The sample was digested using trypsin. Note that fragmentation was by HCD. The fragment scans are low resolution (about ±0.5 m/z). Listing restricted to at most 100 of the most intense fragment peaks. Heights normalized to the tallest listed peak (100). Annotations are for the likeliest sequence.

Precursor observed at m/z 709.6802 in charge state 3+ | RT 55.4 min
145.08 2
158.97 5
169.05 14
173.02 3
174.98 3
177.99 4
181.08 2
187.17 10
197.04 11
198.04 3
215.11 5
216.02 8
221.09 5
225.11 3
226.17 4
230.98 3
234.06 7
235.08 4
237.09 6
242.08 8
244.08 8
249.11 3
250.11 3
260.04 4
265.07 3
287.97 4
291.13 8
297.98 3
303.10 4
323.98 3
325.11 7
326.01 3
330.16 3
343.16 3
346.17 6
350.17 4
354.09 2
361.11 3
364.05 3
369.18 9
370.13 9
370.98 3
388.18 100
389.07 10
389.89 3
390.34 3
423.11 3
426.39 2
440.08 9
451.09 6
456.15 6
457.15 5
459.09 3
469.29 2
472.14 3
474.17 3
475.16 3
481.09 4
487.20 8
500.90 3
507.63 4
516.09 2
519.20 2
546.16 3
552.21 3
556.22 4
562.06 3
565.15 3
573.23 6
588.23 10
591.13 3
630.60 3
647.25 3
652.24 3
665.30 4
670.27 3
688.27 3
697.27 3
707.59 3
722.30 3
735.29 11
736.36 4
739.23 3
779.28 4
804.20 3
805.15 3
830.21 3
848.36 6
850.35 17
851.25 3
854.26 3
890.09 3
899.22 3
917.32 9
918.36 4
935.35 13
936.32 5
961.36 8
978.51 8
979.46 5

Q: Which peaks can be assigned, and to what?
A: 388.18 -> y4 | 850.35 -> y8 | 935.35 -> b10-H2O | 735.29 -> y7 | 197.04 -> b2-H2O | 389.07 -> y4+i | 187.17 -> a2 | 588.23 -> y6 | 370.13 -> y4-H2O | 487.20 -> y5 | 216.02 -> y2-H2O | 291.13 -> y3 | 978.51 -> y9 | 234.06 -> y2 | 215.11 -> b2 | 936.32 -> b10-H2O+i | 979.46 -> y9+i | 779.28 -> b8 | 350.17 -> a3 | 665.30 -> b6 | 736.36 -> y7+i | 546.16 -> b5-H2O | 851.25 -> y8+i | 647.25 -> b6-H2O | 370.98 -> y4-H2O+i | 722.30 -> b7

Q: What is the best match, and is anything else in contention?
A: ITYGETGGSSPVQDFTVPGSK
Probability: 99%
Other candidates: none

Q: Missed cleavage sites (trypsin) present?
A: No missed cleavages.

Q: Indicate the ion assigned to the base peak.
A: Peak at m/z 388.18, assigned y4: the last 4 residues (PGSK), charge 1+.